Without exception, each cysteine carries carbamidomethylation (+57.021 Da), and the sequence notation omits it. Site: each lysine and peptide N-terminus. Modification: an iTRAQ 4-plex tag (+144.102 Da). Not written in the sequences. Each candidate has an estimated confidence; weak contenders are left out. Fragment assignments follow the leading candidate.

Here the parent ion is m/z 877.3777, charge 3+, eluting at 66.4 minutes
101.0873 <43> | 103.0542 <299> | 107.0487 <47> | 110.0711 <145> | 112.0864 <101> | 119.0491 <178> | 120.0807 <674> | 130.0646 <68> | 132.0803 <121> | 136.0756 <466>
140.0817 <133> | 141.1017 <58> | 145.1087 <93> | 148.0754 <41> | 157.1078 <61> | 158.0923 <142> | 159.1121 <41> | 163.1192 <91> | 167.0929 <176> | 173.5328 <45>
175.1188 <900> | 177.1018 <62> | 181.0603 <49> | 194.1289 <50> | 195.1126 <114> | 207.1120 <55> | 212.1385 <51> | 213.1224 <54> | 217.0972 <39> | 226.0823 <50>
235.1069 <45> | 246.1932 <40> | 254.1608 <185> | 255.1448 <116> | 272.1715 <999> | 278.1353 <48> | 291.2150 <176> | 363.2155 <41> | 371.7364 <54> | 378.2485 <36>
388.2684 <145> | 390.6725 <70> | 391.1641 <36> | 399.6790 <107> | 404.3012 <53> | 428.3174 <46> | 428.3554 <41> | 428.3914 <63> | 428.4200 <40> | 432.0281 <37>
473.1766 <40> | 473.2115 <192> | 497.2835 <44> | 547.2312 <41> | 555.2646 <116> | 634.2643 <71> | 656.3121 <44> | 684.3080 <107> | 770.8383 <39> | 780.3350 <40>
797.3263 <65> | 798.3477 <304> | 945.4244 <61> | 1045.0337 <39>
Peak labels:
m/z 175.12: y1
m/z 272.17: y2
m/z 547.23: y4
m/z 634.26: y5
m/z 797.33: y6
m/z 555.26: b4
m/z 278.14: b4++
m/z 684.31: b5
m/z 798.35: b6
m/z 399.68: b6++
m/z 945.42: b7
m/z 473.21: b7++
m/z 157.11: y1-H2O
m/z 158.09: y1-NH3
m/z 254.16: y2-H2O
m/z 255.14: y2-NH3
m/z 780.34: b6-H2O
m/z 390.67: b6-H2O++
m/z 391.16: b6-NH3++
m/z 656.31: a5
m/z 207.11: int YA-CO
m/z 235.11: int YA
m/z 110.07: immonium H
m/z 112.09: immonium R-NH3
m/z 120.08: immonium F
m/z 136.08: immonium Y
m/z 145.11: intact tag
First choice: HSGEENFYAYGFSVTYSCDPR, probable, 90%
Mods: only the fixed ones | Formula: C114[13C]3H160N29[15N]O38S | Share of listed intensity explained: 66% | Bonds covered: 9 of 20 | Species: Homo sapiens

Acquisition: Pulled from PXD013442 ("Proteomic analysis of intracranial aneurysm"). The sample under study is from Homo sapiens. Experimental condition: material: brain vessel tissue; groups in itraq mix: control and three intracranial aneurysm subgroups (pooled). The enzyme used for digestion was trypsin. Which instrument and fragmentation? LTQ Orbitrap and HCD.